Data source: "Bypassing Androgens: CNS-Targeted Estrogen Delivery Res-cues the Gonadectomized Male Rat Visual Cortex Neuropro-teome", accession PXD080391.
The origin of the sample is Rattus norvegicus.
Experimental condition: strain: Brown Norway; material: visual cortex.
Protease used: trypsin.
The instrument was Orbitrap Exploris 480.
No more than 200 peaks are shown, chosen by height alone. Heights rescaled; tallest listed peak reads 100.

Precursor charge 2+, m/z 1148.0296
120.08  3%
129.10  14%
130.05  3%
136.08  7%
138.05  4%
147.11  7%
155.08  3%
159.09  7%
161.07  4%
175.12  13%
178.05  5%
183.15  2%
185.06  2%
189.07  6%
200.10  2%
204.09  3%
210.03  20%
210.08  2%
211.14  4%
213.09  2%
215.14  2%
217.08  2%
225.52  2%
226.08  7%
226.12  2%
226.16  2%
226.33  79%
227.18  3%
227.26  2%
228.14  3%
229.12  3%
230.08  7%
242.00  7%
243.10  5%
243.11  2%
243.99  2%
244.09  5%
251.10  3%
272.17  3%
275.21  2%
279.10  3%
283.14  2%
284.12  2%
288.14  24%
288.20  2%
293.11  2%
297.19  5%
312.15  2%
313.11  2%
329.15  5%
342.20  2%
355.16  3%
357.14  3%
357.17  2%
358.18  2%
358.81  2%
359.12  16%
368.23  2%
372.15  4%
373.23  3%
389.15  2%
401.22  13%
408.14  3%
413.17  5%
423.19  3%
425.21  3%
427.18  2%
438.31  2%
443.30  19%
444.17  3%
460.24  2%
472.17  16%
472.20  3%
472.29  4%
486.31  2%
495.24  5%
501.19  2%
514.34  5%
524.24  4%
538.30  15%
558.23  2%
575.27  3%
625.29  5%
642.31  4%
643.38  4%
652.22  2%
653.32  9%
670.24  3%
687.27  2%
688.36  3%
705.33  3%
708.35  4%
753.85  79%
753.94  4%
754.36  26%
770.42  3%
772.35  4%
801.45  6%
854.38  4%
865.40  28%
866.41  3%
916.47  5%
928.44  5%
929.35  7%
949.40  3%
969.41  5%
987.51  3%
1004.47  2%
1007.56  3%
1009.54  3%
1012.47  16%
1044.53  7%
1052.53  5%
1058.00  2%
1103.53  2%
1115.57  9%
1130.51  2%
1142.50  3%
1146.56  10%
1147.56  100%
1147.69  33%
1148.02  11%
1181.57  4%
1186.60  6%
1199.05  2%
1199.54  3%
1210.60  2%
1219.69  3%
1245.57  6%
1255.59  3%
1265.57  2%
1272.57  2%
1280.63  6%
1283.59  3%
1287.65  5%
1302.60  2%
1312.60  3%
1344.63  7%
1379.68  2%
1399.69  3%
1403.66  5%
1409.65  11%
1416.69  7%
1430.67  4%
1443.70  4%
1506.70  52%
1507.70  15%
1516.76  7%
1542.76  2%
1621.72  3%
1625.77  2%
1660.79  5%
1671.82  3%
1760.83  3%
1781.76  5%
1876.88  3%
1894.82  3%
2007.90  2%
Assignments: y1 at 175.12 | y3 at 425.21 | y4 at 538.30 | y5 at 653.32 | y7 at 865.40 | y8 at 1012.47 | y9(2+) at 575.27 | y10 at 1312.60 | y11 at 1409.65 | y11(2+) at 705.33 | y12 at 1506.70 | y12(2+) at 753.85 | y13 at 1621.72 | y14 at 1781.76 | y16(2+) at 1004.47 | b2 at 189.07 | b3 at 288.14 | b4 at 401.22 | b11 at 1283.59 | b12 at 1430.67 | b11-18 at 1265.57 | a2 at 161.07 | a4 at 373.23 | a11 at 1255.59 | int PPY at 358.18 | int LC[+57.0215]D at 389.15 | int PPYH at 495.24 | int PPYHF at 642.31 | F immonium at 120.08 | Y immonium at 136.08 | y12(2+) 13C at 754.36 | y7 13C at 866.41 | y12 13C at 1507.70
Rank 1: GMVLLC[+57.0215]DPPYHFPDDLSYR
Confidence: 99%
Modifications: carbamidomethylation on C6 | Calculated mass: 2294.0500 Da | Precursor error: -2.3 ppm | Matched intensity: 34% | Backbone bonds with an ion: 15 of 18 | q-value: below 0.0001 | Protein match: Contactin-1 (Cntn1, Q63198) | Position in protein: 153-171 | Protein's organism: Rattus norvegicus | Precursor neutral mass: 2294.045 Da | Order not fixed by the main ion series: G1-M2, P13-D14, S17-Y18